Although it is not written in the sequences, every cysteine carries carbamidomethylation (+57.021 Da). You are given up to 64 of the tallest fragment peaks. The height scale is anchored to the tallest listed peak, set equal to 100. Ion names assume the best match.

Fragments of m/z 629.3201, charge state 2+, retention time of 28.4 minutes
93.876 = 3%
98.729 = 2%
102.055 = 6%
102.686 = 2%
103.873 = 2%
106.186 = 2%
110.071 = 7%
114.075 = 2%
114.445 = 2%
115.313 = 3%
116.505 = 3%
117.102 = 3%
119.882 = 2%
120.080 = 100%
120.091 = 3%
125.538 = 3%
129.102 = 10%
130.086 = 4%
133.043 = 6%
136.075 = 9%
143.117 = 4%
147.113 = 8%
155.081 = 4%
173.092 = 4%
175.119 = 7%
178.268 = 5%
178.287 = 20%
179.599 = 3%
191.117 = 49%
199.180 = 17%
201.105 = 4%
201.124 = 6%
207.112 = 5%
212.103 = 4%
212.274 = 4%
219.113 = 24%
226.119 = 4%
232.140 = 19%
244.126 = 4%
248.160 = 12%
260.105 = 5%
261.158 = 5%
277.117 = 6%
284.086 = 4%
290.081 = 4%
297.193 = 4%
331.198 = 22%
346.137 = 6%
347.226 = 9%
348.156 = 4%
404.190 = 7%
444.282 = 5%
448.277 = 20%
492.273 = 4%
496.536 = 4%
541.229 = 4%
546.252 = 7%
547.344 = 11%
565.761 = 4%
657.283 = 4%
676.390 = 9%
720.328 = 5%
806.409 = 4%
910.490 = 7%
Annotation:
147.113: y1
248.160: y2
347.226: y3
448.277: y4
547.344: y5
676.390: y6
910.490: y8
219.113: b2
348.156: b3
129.102: y1-H2O
130.086: y1-NH3
201.105: b2-H2O
191.117: a2
201.124: internal VT
277.117: internal FE
102.055: Imm-E
120.080: Imm-F
Candidate peptides:
#1 FAESFEVTVTK	very high
Modifications: none
Monoisotopic mass: 1256.6289 Da
Precursor mass error: -2.6 ppm
Intensity explained: 53%
Backbone bonds with an ion: 8 of 10
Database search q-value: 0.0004
From protein: Calsyntenin-1 (CLSTN1, O94985)
Precursor neutral mass: 1256.626 Da
Order taken from the database: F1-A2, S4-F5

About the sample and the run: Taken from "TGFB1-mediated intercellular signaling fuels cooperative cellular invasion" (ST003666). The material is from Homo sapiens. The sample: material: conditioned medium; strain: follower subpopulation. For digestion, trypsin was used. Acquisition: HCD on Thermo Orbitrap Fusion Lumos Tribrid.